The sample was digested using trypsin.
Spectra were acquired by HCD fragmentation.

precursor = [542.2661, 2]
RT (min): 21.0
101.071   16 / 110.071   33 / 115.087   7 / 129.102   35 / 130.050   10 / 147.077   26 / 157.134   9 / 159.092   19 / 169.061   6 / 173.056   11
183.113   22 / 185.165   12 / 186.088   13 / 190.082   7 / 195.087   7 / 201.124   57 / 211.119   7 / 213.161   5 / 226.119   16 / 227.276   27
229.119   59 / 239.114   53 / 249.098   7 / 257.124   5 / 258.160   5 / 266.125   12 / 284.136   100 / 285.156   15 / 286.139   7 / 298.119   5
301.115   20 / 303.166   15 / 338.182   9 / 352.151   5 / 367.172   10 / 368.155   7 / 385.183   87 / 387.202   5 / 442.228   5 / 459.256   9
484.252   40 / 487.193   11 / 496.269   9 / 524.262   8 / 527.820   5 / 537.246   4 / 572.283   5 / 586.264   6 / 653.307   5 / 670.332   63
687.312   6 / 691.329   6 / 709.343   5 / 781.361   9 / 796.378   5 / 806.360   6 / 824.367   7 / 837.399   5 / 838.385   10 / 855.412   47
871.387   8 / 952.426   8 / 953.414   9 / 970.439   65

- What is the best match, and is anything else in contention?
  IDGQWVTHQ (confident)

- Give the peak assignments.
  y2 = 284.136, y3 = 385.183, y8 = 970.439, y5 = 670.332, b2 = 229.119, a2 = 201.124, internal TH = 239.114, y7 = 855.412, y4 = 484.252, imm. H = 110.071, y1 = 147.077, internal DGQ = 301.115, imm. W = 159.092, imm. Q = 101.071, internal GQ = 186.088, y2-H2O = 266.125, internal DGQW = 487.193, internal DG = 173.056, y3-H2O = 367.172, y7-NH3 = 838.385, y1-NH3 = 130.050, internal VTH = 338.182, y8-NH3 = 953.414, y6-NH3 = 781.361, y8-H2O = 952.426, internal WVTH = 524.262, internal TH-CO = 211.119, b3 = 286.139, y3-NH3 = 368.155, internal WVT = 387.202, y5-NH3 = 653.307, y7-H2O = 837.399

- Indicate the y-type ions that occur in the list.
  y1, y2, y3, y4, y5, y7 and y8.

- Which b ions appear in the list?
  b2 and b3.

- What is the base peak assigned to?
  The annotation at m/z 284.136 is y2, which stands for the last 2 residues (HQ), charge 1+.